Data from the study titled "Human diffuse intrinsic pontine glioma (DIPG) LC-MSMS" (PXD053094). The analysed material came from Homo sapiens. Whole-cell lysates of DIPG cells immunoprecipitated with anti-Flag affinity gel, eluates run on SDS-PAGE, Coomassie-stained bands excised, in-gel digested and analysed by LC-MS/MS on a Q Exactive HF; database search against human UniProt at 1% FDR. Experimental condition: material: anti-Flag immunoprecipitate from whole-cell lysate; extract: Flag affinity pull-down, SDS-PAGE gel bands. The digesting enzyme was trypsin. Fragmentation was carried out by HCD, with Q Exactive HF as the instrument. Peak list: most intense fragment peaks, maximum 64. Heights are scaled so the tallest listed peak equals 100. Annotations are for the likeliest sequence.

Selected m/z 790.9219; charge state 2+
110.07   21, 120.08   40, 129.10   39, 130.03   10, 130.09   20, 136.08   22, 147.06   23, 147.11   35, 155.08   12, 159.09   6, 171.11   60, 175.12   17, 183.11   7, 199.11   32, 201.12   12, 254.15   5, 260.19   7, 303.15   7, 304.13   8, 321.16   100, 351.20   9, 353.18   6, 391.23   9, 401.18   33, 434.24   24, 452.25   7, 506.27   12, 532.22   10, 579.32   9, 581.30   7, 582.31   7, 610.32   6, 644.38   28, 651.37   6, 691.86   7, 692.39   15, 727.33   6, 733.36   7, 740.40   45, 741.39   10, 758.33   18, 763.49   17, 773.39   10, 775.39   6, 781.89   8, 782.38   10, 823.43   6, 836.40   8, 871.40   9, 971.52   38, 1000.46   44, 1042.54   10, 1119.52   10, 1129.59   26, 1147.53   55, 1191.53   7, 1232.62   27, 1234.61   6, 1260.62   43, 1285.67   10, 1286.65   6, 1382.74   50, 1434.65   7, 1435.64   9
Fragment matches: 321.16: y2, 171.11: a2, 1382.74: y13, 740.40: y14++, 129.10: y1-H2O, 971.52: y8, 147.11: y1, 199.11: b2, 644.38: y5, 1129.59: y10, 434.24: y3, 130.09: y1-NH3, 155.08: internal PG, 1285.67: y12, 351.20: internal PPGV, 304.13: y2-NH3, 452.25: b5, 303.15: y2-H2O, 691.86: y13++, 610.32: b7, 353.18: b4, 651.37: internal PTEPLL, 254.15: internal PGV
Peptide: TPPGVSAPTEPLLC(+71.04)K
Chance of being right: 99%
Modifications: propionamide on C14
Chemical formula: C70H117N17O22S
Theoretical neutral mass: 1579.8280 Da
Error: +0.8 ppm
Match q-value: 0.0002
Taxon: Homo sapiens